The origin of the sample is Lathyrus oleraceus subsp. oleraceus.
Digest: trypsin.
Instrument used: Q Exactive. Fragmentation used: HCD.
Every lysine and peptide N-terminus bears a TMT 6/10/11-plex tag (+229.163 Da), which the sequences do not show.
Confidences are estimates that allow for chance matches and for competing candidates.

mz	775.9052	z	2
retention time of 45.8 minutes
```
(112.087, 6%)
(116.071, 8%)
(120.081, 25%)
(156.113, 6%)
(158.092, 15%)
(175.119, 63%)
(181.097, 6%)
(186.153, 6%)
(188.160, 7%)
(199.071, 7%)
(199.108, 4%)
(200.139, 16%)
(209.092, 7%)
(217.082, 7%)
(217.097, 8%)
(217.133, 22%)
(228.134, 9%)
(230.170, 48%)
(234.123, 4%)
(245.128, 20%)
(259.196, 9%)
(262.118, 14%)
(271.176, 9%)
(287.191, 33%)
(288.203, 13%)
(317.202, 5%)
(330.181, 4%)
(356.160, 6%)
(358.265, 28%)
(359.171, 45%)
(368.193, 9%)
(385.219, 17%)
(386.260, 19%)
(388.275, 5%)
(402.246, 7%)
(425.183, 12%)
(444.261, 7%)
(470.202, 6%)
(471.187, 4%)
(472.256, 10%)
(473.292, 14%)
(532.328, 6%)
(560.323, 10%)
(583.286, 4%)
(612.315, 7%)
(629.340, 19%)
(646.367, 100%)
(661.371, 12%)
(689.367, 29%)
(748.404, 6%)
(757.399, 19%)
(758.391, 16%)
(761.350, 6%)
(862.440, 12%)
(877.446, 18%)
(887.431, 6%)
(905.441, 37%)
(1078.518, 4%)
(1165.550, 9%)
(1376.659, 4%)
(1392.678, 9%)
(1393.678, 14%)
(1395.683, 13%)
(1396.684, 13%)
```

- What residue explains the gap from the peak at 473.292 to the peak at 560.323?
  The difference is 87.031, which corresponds to serine (S), residue mass 87.032.

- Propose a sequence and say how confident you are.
    GVSSESEPFNLR [0.99]

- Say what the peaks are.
  Imm-R-NH3: 112.09
Imm-F: 120.08
y(1)-NH3: 158.09
y(1): 175.12
internal SE-H2O: 199.07
internal NL-CO: 200.14
internal SE: 217.08
internal PF-CO: 217.13
internal NL: 228.13
intact tag: 230.17
internal FN-CO: 234.12
internal PF: 245.13
a(1): 259.20
internal FN: 262.12
y(2)-NH3: 271.18
b(1): 287.19
y(2): 288.20
a(2): 358.27
internal PFN: 359.17
y(3)-NH3: 385.22
b(2): 386.26
y(3): 402.25
internal PFNL: 472.26
b(3): 473.29
a(4): 532.33
b(4): 560.32
y(5)-NH3: 629.34
y(5): 646.37
a(5): 661.37
b(5): 689.37
y(6)-H2O: 757.40
b(6)-H2O: 758.39
y(7): 862.44
a(7): 877.45
b(7)-H2O: 887.43
b(7): 905.44
y(9): 1078.52
y(10): 1165.55

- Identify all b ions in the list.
  b1, b2, b3, b4, b5 and b7.

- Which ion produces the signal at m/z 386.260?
  You are looking at b(2) at m/z 386.260, which corresponds to the first 2 residues (GV), charge 1+.

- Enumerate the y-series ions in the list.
  y1, y2, y3, y5, y7, y9 and y10.